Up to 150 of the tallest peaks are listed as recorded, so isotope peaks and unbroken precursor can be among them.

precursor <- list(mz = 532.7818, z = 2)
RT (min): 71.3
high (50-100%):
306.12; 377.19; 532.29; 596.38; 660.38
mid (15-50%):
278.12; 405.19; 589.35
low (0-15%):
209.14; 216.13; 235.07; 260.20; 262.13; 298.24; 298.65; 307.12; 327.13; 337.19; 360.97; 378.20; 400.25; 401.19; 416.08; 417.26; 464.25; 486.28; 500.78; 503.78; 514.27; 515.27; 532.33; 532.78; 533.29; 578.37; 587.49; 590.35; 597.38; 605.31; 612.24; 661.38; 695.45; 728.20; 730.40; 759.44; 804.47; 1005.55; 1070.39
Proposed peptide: (-17.03)-QGHVPVGM(+15.99)LK
Estimated probability: 90%
Runners-up: n/a
Modified residues: cyclisation to pyroglutamate on the N-terminus and oxidation on M8 | Chemical formula: C47H77N13O13S | Theoretical neutral mass: 1063.5485 Da | Mass error: +0.6 ppm | Bonds covered: 4 of 9 | From protein: Trigger factor (tig, Q8KB57) | Precursor neutral mass: 1063.549 Da | Order taken from the database: Q1-H3, P5-V6, G7-M8, L9-K10
Peak identities: y2 at 260.20 | a3 at 278.12 | b3 at 306.12 | b3 13C at 307.12 | a4 at 377.19 | a4 13C at 378.20 | y4-64 at 400.25 | PVGM(+15.99) internal at 401.19 | b4 at 405.19 | y4 at 464.25 | precursor-64^2 at 500.78 | PVGM(+15.99)L internal at 514.27 | PVGM(+15.99)L internal 13C at 515.27 | precursor^2 at 532.78 | y6-64 at 596.38 | y6-64 13C at 597.38 | y6 at 660.38 | y6 13C at 661.38 | y7-64 at 695.45 | y7 at 759.44

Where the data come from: Species sampled: Chlorobaculum tepidum TLS. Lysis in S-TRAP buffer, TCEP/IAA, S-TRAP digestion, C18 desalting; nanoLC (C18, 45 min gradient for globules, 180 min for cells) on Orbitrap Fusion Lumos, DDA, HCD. Sample conditions: material: whole cell lysate; time: 40 hours post incubation. The sample was digested using trypsin. Fragmentation was carried out by HCD.